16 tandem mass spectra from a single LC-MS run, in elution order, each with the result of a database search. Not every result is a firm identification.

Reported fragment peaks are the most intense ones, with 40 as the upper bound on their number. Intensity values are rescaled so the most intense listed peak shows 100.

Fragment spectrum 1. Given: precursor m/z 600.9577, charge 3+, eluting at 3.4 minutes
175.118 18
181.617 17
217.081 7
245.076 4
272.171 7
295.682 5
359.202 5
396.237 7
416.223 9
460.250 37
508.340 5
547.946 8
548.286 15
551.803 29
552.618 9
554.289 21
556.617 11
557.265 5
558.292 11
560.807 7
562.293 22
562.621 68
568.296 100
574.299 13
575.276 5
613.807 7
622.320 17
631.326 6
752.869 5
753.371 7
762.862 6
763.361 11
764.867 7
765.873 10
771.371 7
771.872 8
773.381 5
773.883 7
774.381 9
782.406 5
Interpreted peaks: y1 +R = 175.118, y3 +PS = 359.202, y4 +T = 460.250, y5 +D = 575.276, b2++ +(tmtpro)-ER = 295.682, y5-H2O = 557.265, b8-H3PO4++ = 622.320, precursor-H3PO4+++ = 568.296
ID: (tmtpro)-ERPSS(ph)REDTPSR
Confidence: 50%
Next best: (tmtpro)-ERPS(ph)SREDTPSR (40%)
Species: Homo sapiens
Observed mass: 1799.851 Da

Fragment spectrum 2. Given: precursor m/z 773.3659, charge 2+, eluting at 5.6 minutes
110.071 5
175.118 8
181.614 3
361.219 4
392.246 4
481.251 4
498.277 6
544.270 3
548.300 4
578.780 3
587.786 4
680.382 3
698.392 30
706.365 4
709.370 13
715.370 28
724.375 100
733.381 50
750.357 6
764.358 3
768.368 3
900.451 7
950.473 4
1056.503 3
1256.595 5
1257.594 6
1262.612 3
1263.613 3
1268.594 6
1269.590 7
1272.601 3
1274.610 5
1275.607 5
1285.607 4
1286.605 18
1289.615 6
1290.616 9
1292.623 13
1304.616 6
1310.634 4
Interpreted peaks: y1 +R = 175.118, y3 +SV = 361.219, y4 +H = 498.277, y6 +SI = 698.392, y8 +SD = 900.451, b1 +(tmtpro)-S = 392.246, y4-NH3 = 481.251, y6-H2O = 680.382, y10-H3PO4 = 1056.503, b3-H3PO4 = 548.300, b5-H3PO4 = 750.357, b7-H3PO4 = 950.473, b8-H3PO4++ = 544.270, b9-H3PO4++ = 587.786, precursor-H3PO4++ = 724.375, precursor-H2O++ = 764.358, imm(H) = 110.071
ID: (tmtpro)-SSS(ph)SDSIHSVR
Confidence: 55%
Next best: (tmtpro)-SS(ph)SSDSIHSVR (40%)
Species: Homo sapiens
Observed mass: 1544.717 Da

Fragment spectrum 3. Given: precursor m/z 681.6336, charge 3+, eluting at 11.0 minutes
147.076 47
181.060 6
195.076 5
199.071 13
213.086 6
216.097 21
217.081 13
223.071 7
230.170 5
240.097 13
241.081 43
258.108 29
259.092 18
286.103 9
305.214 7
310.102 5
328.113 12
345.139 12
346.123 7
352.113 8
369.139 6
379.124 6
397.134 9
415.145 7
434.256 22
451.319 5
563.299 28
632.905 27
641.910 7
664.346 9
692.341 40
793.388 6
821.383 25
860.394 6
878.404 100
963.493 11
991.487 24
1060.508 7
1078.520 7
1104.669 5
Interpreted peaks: y1 +Q = 147.076, b1 +(tmtpro)-E = 434.256, b2 +E = 563.299, b3 +E = 692.341, b4 +E = 821.383, b5 +G = 878.404, b6 +I = 991.487, b7 +S = 1078.520, y2-H2O = 258.108, y2-NH3 = 259.092, b5-H2O = 860.394, b7-H2O = 1060.508, a3 = 664.346, a4 = 793.388, a6 = 963.493, int ES-H2O = 199.071, int SQ = 216.097, int ES = 217.081, int SEE-H2O = 328.113, int SQE = 345.139, int SEE = 346.123, tag ion = 305.214
ID: (tmtpro)-EEEEGISQESSEEEQ
Confidence: 99%
Next best: none
Elemental formula: C75[13C]7H128N18[15N]2O40
Monoisotopic mass: 2041.8772 Da
Species: Homo sapiens
Observed mass: 2041.879 Da
Order taken from the database: Q8-E14

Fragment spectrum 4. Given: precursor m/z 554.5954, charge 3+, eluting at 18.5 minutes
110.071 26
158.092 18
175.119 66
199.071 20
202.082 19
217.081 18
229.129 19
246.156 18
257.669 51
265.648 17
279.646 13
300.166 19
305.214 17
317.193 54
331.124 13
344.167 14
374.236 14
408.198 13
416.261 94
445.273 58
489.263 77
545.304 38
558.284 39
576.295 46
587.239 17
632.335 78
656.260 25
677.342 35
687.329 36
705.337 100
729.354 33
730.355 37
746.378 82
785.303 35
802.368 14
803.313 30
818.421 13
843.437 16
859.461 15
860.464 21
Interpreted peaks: y1 +R = 175.119, y2 +A = 246.156, y3 +A = 317.193, y4 +V = 416.261, y5 +E = 545.304, y6 +S = 632.335, y7 +N = 746.378, y8 +L = 859.461, b2 +(tmtpro)-S(ph)D = 587.239, b4 +SE = 803.313, y1-NH3 = 158.092, y2-NH3 = 229.129, y3-NH3 = 300.166, y7-NH3 = 729.354, b2-H3PO4 = 489.263, b3-H3PO4 = 576.295, b3-H2O = 656.260, b4-H3PO4 = 705.337, b4-H2O = 785.303, b5-H3PO4 = 818.421, int SE-H2O = 199.071, int NS = 202.082, int SE = 217.081, int NSE = 331.124, tag ion = 305.214
ID: (tmtpro)-S(ph)DSELNSEVAAR
Confidence: 99%
Next best: none
Elemental formula: C58[13C]7H110N17[15N]2O29P
Monoisotopic mass: 1660.7630 Da
Species: Homo sapiens
Observed mass: 1660.764 Da
Order taken from the database: S1-D2, S3-E4

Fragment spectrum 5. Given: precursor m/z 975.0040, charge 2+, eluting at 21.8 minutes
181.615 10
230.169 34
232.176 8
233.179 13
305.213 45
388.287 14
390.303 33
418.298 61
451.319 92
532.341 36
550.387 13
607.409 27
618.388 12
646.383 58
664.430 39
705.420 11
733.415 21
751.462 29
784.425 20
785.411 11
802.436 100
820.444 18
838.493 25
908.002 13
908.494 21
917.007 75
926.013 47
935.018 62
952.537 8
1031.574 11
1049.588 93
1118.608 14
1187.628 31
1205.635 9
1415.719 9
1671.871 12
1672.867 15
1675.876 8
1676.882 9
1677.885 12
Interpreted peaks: y1 +K(tmtpro) = 451.319, y2 +V = 550.387, y3 +G = 607.409, y4 +G = 664.430, y5 +S = 751.462, y6 +S = 838.493, y7 +N = 952.537, y8 +P = 1049.588, b1 +(tmtpro)-L = 418.298, b2 +N = 532.341, b3 +N = 646.383, b4 +S = 733.415, y8-H2O = 1031.574, y9-H3PO4 = 1118.608, y10-H3PO4 = 1205.635, b5-H3PO4 = 802.436, a1 = 390.303, a3 = 618.388, a4 = 705.420, precursor-H3PO4++ = 926.013, tag ion = 305.213
ID: (tmtpro)-LNNSS(ph)PNSSGGVK(tmtpro)
Confidence: 99%
Next best: none
Elemental formula: C66[13C]14H136N19[15N]4O30P
Monoisotopic mass: 1947.9912 Da
Species: Homo sapiens
Observed mass: 1947.993 Da
Order taken from the database: none

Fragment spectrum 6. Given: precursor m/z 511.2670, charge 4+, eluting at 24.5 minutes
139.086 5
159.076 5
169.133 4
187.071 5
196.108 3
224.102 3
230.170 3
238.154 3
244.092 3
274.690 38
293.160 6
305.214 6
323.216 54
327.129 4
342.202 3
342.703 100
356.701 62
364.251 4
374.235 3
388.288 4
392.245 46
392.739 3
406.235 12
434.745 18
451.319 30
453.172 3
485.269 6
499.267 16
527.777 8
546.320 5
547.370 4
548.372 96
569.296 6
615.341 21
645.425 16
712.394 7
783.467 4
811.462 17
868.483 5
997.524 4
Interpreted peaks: y1 +K(tmtpro) = 451.319, y2 +P = 548.372, y2++ = 274.690, y3 +P = 645.425, y3++ = 323.216, b1 +(tmtpro)-S = 392.245, b3 +PG = 546.320, b4-H3PO4 = 615.341, b5-H3PO4 = 712.394, b6-H3PO4 = 811.462, b7-H3PO4 = 868.483, b8-H3PO4 = 997.524, a1 = 364.251, int GT = 159.076, int GE = 187.071, int GEG = 244.092, tag ion = 305.214
ID: (tmtpro)-SPGS(ph)PVGEGTGSPPK(tmtpro)
Confidence: 99%
Next best: none
Elemental formula: C73[13C]14H143N18[15N]4O31P
Monoisotopic mass: 2041.0378 Da
Species: Homo sapiens
Observed mass: 2041.039 Da
Order taken from the database: P2-G3, S4-S12

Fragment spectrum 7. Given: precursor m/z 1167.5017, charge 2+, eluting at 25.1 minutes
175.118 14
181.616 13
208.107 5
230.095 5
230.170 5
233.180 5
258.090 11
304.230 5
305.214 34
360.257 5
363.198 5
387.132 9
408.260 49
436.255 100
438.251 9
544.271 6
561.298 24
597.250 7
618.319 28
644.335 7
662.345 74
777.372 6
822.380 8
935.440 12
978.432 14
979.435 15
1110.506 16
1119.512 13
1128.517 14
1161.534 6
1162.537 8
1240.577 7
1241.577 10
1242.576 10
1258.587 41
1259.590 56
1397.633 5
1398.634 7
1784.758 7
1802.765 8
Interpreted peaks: y1 +R = 175.118, y3 +ST = 363.198, y5 +PT = 561.298, y6 +T = 662.345, y7 +D = 777.372, y9 +SA = 935.440, y11 +PE = 1161.534, y12 +P = 1258.587, b1 +(tmtpro)-M = 436.255, b4 +PC(cam)E = 822.380, y5-NH3 = 544.271, y6-H2O = 644.335, y12-H2O = 1240.577, b6-H3PO4 = 978.432, a1 = 408.260, int PC(cam)-CO = 230.095, int PC(cam) = 258.090, int PC(cam)E = 387.132, int PPESAD = 597.250, tag ion = 305.214, b6-H3PO4 13C = 979.435, y11 13C = 1162.537, y12-H2O 13C = 1241.577, y12-H2O 13C2 = 1242.576, y12 13C = 1259.590
ID: (tmtpro)-MPC(cam)ESS(ph)PPESADTPTSTR
Confidence: 85%
Next best: (tmtpro)-MPC(cam)ES(ph)SPPESADTPTSTR (15%)
Elemental formula: C85[13C]7H150N23[15N]2O39PS2
Monoisotopic mass: 2332.9877 Da
Species: Homo sapiens
Observed mass: 2332.989 Da
Order taken from the database: P2-E4, S5-S6, P8-E9, S10-A11, P14-T15, S16-T17

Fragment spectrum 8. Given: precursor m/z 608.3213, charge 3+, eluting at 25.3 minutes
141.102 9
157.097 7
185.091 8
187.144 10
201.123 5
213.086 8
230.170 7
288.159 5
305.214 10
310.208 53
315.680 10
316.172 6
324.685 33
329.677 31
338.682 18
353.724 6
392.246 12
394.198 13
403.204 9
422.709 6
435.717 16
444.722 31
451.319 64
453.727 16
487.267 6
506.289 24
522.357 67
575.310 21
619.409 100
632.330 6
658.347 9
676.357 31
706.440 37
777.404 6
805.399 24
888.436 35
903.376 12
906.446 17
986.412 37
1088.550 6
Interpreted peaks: y1 +K(tmtpro) = 451.319, y2 +A = 522.357, y3 +P = 619.409, y3++ = 310.208, y4 +S = 706.440, y4++ = 353.724, b1 +(tmtpro)-S = 392.246, b2 +N = 506.289, b5 +S(ph)TE = 903.376, b3-H3PO4 = 575.310, b4-H3PO4 = 676.357, b5-H3PO4 = 805.399, b6-H3PO4 = 906.446, b6-H2O = 986.412, int SP-CO = 157.097, int SP = 185.091, int LS = 201.123, tag ion = 305.214
ID: (tmtpro)-SNS(ph)TETLSPAK(tmtpro)
Confidence: 95%
Next best: none
Elemental formula: C62[13C]14H130N15[15N]4O29P
Monoisotopic mass: 1821.9371 Da
Species: Homo sapiens
Observed mass: 1821.942 Da
Order taken from the database: S3-E5, T6-L7

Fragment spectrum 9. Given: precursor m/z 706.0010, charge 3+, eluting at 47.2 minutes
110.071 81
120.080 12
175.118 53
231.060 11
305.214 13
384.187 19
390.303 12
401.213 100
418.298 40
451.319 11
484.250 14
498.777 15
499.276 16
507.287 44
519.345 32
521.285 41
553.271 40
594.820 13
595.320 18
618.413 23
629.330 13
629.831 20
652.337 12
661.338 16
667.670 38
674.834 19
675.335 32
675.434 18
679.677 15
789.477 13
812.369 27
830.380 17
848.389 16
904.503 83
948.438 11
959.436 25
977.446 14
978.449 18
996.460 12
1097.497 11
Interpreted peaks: y1 +R = 175.118, y3 +PE = 401.213, b1 +(tmtpro)-I = 418.298, b2 +T = 519.345, b3 +V = 618.413, b4 +G = 675.434, b5 +N = 789.477, b6 +D = 904.503, b7++ +H = 521.285, b8++ +F = 594.820, b9++ +C(cam) = 674.834, y3-NH3 = 384.187, y4-H3PO4 = 484.250, y7-H3PO4 = 830.380, y8-H3PO4 = 977.446, a1 = 390.303, imm(H) = 110.071, imm(F) = 120.080, tag ion = 305.214, b8++ 13C = 595.320
ID: (tmtpro)-ITVGNDHFC(cam)VST(ph)PER
Confidence: 95%
Next best: none
Elemental formula: C81[13C]7H140N23[15N]2O31PS
Monoisotopic mass: 2114.9781 Da
Species: Homo sapiens
Observed mass: 2114.981 Da
Order taken from the database: V10-T12, P13-E14

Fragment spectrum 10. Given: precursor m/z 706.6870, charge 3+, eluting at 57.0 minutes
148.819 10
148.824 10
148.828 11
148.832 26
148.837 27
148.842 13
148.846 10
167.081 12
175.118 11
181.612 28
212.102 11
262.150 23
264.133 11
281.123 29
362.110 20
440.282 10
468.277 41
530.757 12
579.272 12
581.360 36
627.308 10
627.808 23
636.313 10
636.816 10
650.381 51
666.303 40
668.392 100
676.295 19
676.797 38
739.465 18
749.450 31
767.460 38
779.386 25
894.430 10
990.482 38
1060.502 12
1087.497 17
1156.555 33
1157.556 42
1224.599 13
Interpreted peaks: y1 +R = 175.118, y2 +S = 262.150, y5 +TSE = 579.272, y6 +S = 666.303, y7 +I = 779.386, y9 +PN = 990.482, y12++ +PPS(ph) = 676.295, b1 +(tmtpro)-Y = 468.277, b2 +L = 581.360, b3 +S = 668.392, b4 +V = 767.460, y11-H3PO4 = 1156.555, y12-H3PO4++ = 627.308, b3-H2O = 650.381, b4-H2O = 749.450, a1 = 440.282, a4 = 739.465, int PN = 212.102, int PPS(ph) = 362.110, y11-H3PO4 13C = 1157.556
ID: (tmtpro)-YLSVPPS(ph)PNISTSESR
Confidence: 99%
Next best: none
Elemental formula: C83[13C]7H146N21[15N]2O33P
Monoisotopic mass: 2117.0367 Da
Species: Homo sapiens
Observed mass: 2117.039 Da
Order taken from the database: P5-S7, P8-N9, T12-E14

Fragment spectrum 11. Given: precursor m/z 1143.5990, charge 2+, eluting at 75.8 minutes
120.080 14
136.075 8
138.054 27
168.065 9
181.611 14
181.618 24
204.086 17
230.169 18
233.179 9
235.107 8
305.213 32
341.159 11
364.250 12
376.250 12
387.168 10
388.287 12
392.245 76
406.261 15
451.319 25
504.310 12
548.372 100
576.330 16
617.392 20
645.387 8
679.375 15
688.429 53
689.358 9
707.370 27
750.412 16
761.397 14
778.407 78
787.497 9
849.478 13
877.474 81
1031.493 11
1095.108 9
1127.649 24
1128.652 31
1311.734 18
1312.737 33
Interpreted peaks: y1 +K(tmtpro) = 451.319, y2 +P = 548.372, b1 +(tmtpro)-S = 392.245, b3 +PS = 576.330, b4 +M = 707.370, b5 +A = 778.407, b6 +V = 877.474, y3-H3PO4 = 617.392, y4-H3PO4 = 688.429, y5-H3PO4 = 787.497, y8-H3PO4 = 1127.649, y10-H3PO4 = 1311.734, b4-H2O = 689.358, a1 = 364.250, a4 = 679.375, a5 = 750.412, a6 = 849.478, int PGW = 341.159, int PSMA = 387.168, tag ion = 305.213, y8-H3PO4 13C = 1128.652
ID: (tmtpro)-SPSMAVPSPGWVAS(ph)PK(tmtpro)
Confidence: 99%
Next best: none
Elemental formula: C88[13C]14H163N20[15N]4O30PS
Monoisotopic mass: 2285.1776 Da
Species: Homo sapiens
Observed mass: 2285.183 Da
Order taken from the database: P2-S3, P7-S14

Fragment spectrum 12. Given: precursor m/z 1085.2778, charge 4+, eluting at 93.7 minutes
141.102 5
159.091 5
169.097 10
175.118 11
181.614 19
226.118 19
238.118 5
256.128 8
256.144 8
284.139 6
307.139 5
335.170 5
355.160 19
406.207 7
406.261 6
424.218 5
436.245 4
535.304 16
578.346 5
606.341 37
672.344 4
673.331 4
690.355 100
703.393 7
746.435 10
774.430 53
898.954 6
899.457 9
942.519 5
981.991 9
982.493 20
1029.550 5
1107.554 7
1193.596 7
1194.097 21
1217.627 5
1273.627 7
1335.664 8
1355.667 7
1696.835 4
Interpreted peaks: y1 +R = 175.118, y6 = 690.355, y12 = 1355.667, y16++ = 898.954, b1 +(tmtpro)-T = 406.261, b2 +E = 535.304, b3 +A = 606.341, b4 +P = 703.393, b5 +A = 774.430, b7 +PA = 942.519, b8 +S = 1029.550, b10 +ST = 1217.627, y6-H2O = 672.344, y6-NH3 = 673.331, y18-H3PO4++ = 981.991, y23-H3PO4++ = 1193.596, a3 = 578.346, a5 = 746.435, int AP-CO = 141.102, int AP = 169.097, int PQ = 226.118, int PAS-H2O = 238.118, int PAS = 256.128, int PW-CO = 256.144, int PW = 284.139, int PQE = 355.160, int PAPAS = 424.218, imm(W) = 159.091, y16++ 13C = 899.457, y18-H3PO4++ 13C = 982.493
ID: (tmtpro)-TEAPAPASSTPQEPWPGPTAPS(ph)PTSRPPWAVDPAFAER
Confidence: 85%
Next best: something unlisted (15%)
Elemental formula: C186[13C]7H287N48[15N]2O62P
Monoisotopic mass: 4337.0755 Da
Species: Homo sapiens
Observed mass: 4337.082 Da
Order taken from the database: P6-A7, S9-T10, P11-S22, P23-R26, P27-D32, P33-E37

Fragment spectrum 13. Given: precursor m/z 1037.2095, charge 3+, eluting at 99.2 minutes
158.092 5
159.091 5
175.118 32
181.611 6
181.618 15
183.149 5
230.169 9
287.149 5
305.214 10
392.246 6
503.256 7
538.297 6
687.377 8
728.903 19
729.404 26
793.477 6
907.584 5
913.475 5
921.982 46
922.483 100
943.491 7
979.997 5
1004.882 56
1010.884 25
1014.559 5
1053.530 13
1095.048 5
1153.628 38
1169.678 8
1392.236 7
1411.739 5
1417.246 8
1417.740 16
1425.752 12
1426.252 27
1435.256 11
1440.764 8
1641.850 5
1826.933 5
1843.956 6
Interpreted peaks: y1 +R = 175.118, y4 +AQE = 503.256, y6 +AL = 687.377, y8 +QQ = 943.491, y10 +PI = 1153.628, y12++ +FR = 728.903, y15++ +WAE = 921.982, b1 +(tmtpro)-S = 392.246, y1-NH3 = 158.092, y15-NH3++ = 913.475, b3-H3PO4 = 907.584, b5-H3PO4 = 1169.678, int PIQQA = 538.297, imm(W) = 159.091, tag ion = 305.214, y12++ 13C = 729.404, y15++ 13C = 922.483
ID: (tmtpro)-SK(tmtpro)T(ph)FDWAEFRPIQQALAQER
Confidence: 80%
Next best: (tmtpro)-S(ph)K(tmtpro)TFDWAEFRPIQQALAQER (5%)
Species: Homo sapiens
Observed mass: 3108.607 Da

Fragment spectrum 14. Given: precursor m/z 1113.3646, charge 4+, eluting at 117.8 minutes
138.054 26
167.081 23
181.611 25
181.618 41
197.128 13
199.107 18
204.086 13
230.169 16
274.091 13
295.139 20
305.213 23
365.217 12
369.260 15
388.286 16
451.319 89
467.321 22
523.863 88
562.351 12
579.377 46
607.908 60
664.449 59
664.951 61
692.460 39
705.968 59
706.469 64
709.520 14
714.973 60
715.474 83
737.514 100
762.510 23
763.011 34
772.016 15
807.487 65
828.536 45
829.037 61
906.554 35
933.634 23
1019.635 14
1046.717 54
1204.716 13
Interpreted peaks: y1 +K(tmtpro) = 451.319, y2 +Q = 579.377, y3 +L = 692.460, y4 +D = 807.487, y5 +V = 906.554, y6 +L = 1019.635, y8 +AN = 1204.716, b1 +(tmtpro)-K(tmtpro) = 737.514, b1++ = 369.260, b3 +PV = 933.634, b3++ = 467.321, b4 +L = 1046.717, b4++ = 523.863, b6++ +PA = 607.908, b7++ +L = 664.449, b8++ +T = 714.973, b10++ +IN = 828.536, y2-NH3 = 562.351, b8-H2O++ = 705.968, b9-H2O++ = 762.510, a1 = 709.520, int PV = 197.128, int PT = 199.107, tag ion = 305.213, b7++ 13C = 664.951, b8-H2O++ 13C = 706.469, b8++ 13C = 715.474, b9-H2O++ 13C = 763.011, b10++ 13C = 829.037
ID: (tmtpro)-K(tmtpro)PVLPALTINPTIAEGPS(ph)PTSEGASEANLVDLQK(tmtpro)
Confidence: 50%
Next best: (tmtpro)-K(tmtpro)PVLPALTINPTIAEGPSPTS(ph)EGASEANLVDLQK(tmtpro) (10%); (tmtpro)-K(tmtpro)PVLPALTINPTIAEGPSPTSEGAS(ph)EANLVDLQK(tmtpro) (10%); (tmtpro)-K(tmtpro)PVLPALTINPT(ph)IAEGPSPTSEGASEANLVDLQK(tmtpro) (5%); something unlisted (25%)
Observed mass: 4449.429 Da

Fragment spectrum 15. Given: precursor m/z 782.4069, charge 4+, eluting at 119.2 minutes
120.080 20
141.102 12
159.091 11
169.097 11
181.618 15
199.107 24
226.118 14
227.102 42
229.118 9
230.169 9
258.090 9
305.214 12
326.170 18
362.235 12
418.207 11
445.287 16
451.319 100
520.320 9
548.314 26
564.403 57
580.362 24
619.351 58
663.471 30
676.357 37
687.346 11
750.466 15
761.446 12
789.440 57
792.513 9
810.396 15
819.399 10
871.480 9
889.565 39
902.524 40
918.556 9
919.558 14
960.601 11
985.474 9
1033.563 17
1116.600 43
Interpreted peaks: y1 +K(tmtpro) = 451.319, y2 +L = 564.403, y3 +V = 663.471, y4 +E = 792.513, y5 +P = 889.565, y5++ = 445.287, y6 +A = 960.601, b4 = 676.357, b5 +L = 789.440, b6 +L = 902.524, b7 +M = 1033.563, b8-H3PO4 = 1116.600, a5 = 761.446, int AP-CO = 141.102, int AP = 169.097, int PE-CO = 199.107, int PE = 227.102, int EV = 229.118, int PC(cam) = 258.090, int PEV = 326.170, imm(F) = 120.080, tag ion = 305.214
ID: (tmtpro)-AENGLLMT(ph)PC(cam)YTANFVAPEVLK(tmtpro)
Confidence: 95%
Next best: none
Elemental formula: C125[13C]14H223N28[15N]4O42PS2
Monoisotopic mass: 3125.5828 Da
Observed mass: 3125.598 Da
Order taken from the database: A1-G4, T8-V16

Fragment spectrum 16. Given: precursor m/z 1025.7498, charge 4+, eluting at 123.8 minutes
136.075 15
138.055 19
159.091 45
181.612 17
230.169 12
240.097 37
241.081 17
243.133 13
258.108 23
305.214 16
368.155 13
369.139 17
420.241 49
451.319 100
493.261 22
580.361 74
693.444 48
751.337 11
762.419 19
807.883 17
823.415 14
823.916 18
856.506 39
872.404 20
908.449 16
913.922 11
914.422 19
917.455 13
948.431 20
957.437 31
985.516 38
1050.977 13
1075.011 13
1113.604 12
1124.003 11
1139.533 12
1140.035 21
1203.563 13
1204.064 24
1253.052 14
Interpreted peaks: y1 +K(tmtpro) = 451.319, y2 +E = 580.361, y3 +L = 693.444, y4 +Y = 856.506, y6 +QE = 1113.604, b1 +(tmtpro)-D = 420.241, b3 +WR = 762.419, b10++ = 751.337, b11++ +L = 807.883, b12++ +E = 872.404, b16++ = 1124.003, b6-H3PO4 = 985.516, b6-H3PO4++ = 493.261, b12-H3PO4++ = 823.415, b13-H2O++ = 913.922, b13-NH3++ = 914.422, b14-H3PO4++ = 917.455, b14-H2O++ = 957.437, b15-NH3++ = 1050.977, b16-H3PO4++ = 1075.011, b17-H3PO4++ = 1139.533, b18-H3PO4++ = 1203.563, int EQ-H2O = 240.097, int LE = 243.133, int EQ = 258.108, imm(Y) = 136.075, imm(W) = 159.091, tag ion = 305.214, b12-H3PO4++ 13C = 823.916, b17-H3PO4++ 13C = 1140.035, b18-H3PO4++ 13C = 1204.064
ID: (tmtpro)-DWRPGS(ph)PGTYLETSWEEQLLEQQEYLEK(tmtpro)
Confidence: 98%
Next best: none
Elemental formula: C169[13C]14H274N39[15N]4O61P
Monoisotopic mass: 4098.9749 Da
Species: Homo sapiens
Observed mass: 4098.970 Da
Order taken from the database: W2-R3, P4-Y10, T13-E16, E17-Q22, Q23-E24

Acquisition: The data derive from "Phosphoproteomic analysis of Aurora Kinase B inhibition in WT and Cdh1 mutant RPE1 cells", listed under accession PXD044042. The biological material was derived from Homo sapiens. The study asks how inhibition of Aurora kinase B with barasertib changes protein phosphorylation in wild-type and Cdh1 mutant RPE1 cells. Conditions were multiplexed with TMT16 labelling, and phosphopeptides were enriched and analysed; both runs hold the pooled labelled mix. Experimental condition: strain: RPE1; material: cells; tmt mix: wild type and Cdh1 mutant, barasertib and untreated. The enzyme used for digestion was trypsin. Data were collected with HCD fragmentation on Orbitrap Eclipse.